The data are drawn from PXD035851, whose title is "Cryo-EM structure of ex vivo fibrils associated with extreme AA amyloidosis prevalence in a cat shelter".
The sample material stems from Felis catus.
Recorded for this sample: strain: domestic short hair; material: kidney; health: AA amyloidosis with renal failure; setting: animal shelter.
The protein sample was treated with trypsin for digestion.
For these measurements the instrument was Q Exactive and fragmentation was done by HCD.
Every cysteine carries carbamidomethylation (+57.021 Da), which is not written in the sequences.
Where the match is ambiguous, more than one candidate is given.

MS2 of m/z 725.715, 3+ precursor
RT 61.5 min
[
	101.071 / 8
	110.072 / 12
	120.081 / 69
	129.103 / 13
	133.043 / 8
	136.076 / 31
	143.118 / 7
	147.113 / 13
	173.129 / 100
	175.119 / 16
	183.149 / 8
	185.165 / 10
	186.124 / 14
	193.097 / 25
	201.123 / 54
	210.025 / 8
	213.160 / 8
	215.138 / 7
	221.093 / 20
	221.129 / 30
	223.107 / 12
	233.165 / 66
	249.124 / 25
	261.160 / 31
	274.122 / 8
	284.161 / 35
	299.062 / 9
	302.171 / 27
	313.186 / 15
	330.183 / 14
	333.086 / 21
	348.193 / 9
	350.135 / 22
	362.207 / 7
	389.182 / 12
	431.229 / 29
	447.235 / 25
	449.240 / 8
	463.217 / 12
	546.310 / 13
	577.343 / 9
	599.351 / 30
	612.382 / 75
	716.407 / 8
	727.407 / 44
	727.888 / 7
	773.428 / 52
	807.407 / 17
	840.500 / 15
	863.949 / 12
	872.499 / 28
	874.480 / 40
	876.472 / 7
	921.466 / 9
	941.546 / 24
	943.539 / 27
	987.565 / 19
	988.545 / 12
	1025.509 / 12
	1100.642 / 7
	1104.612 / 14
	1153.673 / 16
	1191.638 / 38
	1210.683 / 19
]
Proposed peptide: SITFLCGDAGPLAVGAVVYHK, probability 99%
Modifications: only the fixed ones; Calculated mass: 2174.1194 Da; Explained intensity: 58%; Bond coverage: 13 of 20; Protein match: Glutathione S-transferase LANCL1 (LANCL1, A0ABI7Z5W9); Position in protein: 112-132; Protein's organism: Felis catus; Observed mass: 2174.123 Da; Stretches of unproven order: S1-I2, C6-A9, P11-L12, A16-V17, Y19-H20
Fragment ions: 110.072 = H immonium; 120.081 = F immonium; 129.103 = y1-18; 133.043 = C(cam) immonium; 136.076 = Y immonium; 147.113 = y1; 173.129 = a2; 201.123 = b2; 215.138 = internal-IT; 221.129 = internal-TF-28; 233.165 = internal-FL-28; 249.124 = internal-TF; 261.160 = internal-FL; 274.122 = internal-LC; 284.161 = b3-18; 302.171 = b3; 333.086 = internal-CGD; 362.207 = internal-ITF; 431.229 = b4-18; 447.235 = y3; 449.240 = b4; 546.310 = y4; 577.343 = y11^2; 716.407 = y6; 773.428 = y7; 807.407 = y16^2; 863.949 = y17^2; 872.499 = y8; 943.539 = y9; 1153.673 = y11; 1210.683 = y12